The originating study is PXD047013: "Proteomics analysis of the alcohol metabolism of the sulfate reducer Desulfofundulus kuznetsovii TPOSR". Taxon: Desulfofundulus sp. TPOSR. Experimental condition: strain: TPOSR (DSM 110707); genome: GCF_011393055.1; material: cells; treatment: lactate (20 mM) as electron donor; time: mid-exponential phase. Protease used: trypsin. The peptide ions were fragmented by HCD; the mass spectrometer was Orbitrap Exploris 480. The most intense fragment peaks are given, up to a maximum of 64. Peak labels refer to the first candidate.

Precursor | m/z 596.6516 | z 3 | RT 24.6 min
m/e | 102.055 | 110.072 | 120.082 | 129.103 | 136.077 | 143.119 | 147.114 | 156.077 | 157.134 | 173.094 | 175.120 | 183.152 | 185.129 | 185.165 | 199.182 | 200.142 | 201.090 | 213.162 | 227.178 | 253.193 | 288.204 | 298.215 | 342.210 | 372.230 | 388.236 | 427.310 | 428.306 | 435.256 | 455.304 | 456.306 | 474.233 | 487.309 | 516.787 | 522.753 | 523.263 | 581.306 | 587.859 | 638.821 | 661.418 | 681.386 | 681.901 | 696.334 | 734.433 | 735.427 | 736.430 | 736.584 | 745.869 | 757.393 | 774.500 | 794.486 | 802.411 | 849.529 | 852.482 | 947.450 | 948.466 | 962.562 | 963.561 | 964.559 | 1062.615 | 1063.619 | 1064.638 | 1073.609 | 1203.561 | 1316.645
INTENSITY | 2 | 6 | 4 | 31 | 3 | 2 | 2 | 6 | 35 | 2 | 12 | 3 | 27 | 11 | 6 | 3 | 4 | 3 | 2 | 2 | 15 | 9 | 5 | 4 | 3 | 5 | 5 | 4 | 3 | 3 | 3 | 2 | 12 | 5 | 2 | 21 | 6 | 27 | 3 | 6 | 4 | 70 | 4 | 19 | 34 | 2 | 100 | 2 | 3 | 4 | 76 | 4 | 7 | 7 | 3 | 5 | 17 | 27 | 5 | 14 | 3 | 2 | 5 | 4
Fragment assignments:
102.06  imm. E
136.08  imm. Y
157.13  a(2)
175.12  y(1)
185.13  b(2)
185.17  internal-IV-CO
199.18  internal-LI-CO
213.16  internal-IV
227.18  internal-LI
288.20  y(2)
298.22  b(3)
435.26  y(7)++
516.79  y(8)++
581.31  y(9)++
638.82  y(10)++
696.33  y(11)++
745.87  y(12)++
802.41  y(13)++
Shortlist:
- ALIVDDEYPARQELR (99%)
PTMs: none; Molecular formula: C78H126N22O26; Bond coverage: 9 of 14; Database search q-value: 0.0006; Precursor neutral mass: 1786.933 Da